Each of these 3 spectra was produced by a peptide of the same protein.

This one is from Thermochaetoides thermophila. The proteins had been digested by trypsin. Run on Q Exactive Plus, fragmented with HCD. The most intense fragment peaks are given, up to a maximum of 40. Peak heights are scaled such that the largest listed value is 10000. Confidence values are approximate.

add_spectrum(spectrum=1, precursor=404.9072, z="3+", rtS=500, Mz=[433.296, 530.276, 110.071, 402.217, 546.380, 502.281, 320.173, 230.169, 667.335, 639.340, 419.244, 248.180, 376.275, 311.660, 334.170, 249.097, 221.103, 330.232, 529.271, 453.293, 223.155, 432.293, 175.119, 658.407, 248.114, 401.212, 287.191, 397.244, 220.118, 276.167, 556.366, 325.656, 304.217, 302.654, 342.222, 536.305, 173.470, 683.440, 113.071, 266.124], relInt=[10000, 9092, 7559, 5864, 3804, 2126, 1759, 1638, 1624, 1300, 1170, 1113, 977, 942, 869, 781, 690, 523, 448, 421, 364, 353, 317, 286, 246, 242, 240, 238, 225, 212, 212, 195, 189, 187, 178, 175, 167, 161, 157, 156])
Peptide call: [TMT6plex]-GDQHIGK[TMT6plex]
How sure: secure
Marked peaks: 110.071 H immonium, 230.169 cleaved tag, 266.124 internal QH, 287.191 b1, 325.656 b4-NH3^2, 334.170 b4^2, 342.222 y4^2, 376.275 y1, 402.217 b2, 433.296 y2, 502.281 a3, 530.276 b3, 546.380 y3, 639.340 a4, 667.335 b4, 683.440 y4

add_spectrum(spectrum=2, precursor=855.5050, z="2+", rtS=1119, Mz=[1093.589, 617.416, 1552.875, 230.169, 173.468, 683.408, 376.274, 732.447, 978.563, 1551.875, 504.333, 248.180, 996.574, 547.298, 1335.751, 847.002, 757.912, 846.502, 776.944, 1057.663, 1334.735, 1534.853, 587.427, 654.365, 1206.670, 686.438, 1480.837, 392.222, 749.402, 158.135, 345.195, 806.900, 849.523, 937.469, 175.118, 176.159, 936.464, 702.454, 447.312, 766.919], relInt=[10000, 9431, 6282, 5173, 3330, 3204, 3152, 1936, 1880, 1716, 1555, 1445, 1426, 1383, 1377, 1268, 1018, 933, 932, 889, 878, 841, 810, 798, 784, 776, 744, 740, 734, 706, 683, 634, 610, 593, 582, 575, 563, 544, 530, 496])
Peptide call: [TMT6plex]-DK[TMT6plex]FEN[Deamidated]LGAK[TMT6plex]
How sure: secure
Marked peaks: 230.169 cleaved tag, 345.195 b1, 376.274 y1, 447.312 y2, 504.333 y3, 547.298 b5^2, 617.416 y4, 683.408 y8^2, 702.454 b2, 732.447 y5, 749.402 internal K[TMT6plex]FEN[Deamidated], 846.502 parent-H2O^2, 847.002 parent-H2O^2 M+1, 849.523 b3, 978.563 b4, 1093.589 b5, 1206.670 b6, 1334.735 b8

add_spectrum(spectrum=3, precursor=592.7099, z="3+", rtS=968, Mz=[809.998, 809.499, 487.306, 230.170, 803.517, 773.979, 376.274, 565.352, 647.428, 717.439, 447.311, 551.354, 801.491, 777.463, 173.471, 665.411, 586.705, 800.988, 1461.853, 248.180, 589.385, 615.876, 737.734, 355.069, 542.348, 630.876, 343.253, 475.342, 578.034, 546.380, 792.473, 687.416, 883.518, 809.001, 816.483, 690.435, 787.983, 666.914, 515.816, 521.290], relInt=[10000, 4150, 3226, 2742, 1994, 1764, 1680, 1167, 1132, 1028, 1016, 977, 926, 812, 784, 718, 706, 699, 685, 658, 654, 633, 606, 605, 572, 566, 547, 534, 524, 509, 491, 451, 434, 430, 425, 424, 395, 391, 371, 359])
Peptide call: [TMT6plex]-ITK[TMT6plex]D[Carbamidomethyl]GVTVAK[TMT6plex]
How sure: probable
Marked peaks: 230.170 cleaved tag, 343.253 b1, 376.274 y1, 447.311 y2, 487.306 b4^2, 515.816 b5^2, 546.380 y3, 565.352 b6^2, 586.705 parent-H2O^3, 615.876 b7^2, 647.428 y4, 665.411 b8^2, 666.914 y8^2, 717.439 y9^2, 803.517 y6

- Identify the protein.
  Mitochondrial heat shock protein 60-like protein (CTHT_0006080, G0RYB3, Chaetomium thermophilum).

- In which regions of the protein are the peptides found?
  ITKDGVTVAK (75-84), DKFENLGAK (90-98), GDQHIGK (180-186).

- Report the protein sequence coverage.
  26 of the 575 residues, or 5%.